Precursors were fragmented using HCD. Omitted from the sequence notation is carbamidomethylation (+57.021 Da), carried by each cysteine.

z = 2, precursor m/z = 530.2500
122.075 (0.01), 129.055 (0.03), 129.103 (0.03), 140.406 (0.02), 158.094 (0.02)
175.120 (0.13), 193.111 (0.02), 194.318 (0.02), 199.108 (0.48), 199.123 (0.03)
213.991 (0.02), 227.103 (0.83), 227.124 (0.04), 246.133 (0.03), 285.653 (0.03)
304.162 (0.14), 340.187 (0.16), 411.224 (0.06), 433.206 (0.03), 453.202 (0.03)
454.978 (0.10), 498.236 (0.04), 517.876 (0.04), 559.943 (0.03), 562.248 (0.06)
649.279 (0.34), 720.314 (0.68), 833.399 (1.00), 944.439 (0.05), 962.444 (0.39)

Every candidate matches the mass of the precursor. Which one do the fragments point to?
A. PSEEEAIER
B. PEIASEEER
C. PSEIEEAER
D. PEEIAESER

B, peptide PEIASEEER. The number of matched b and y ions is 3 for A, 11 for B, 3 for C and 5 for D.

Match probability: 99%
Identified fragments:
y1+	175.120
y2+	304.162
y3+	433.206
y4+	562.248
y5+	649.279
y6+	720.314
y7+	833.399
y8+	962.444
b2+	227.103
b3+	340.187
b4+	411.224
y1-NH3+	158.094
y8-H2O+	944.439
a2+	199.108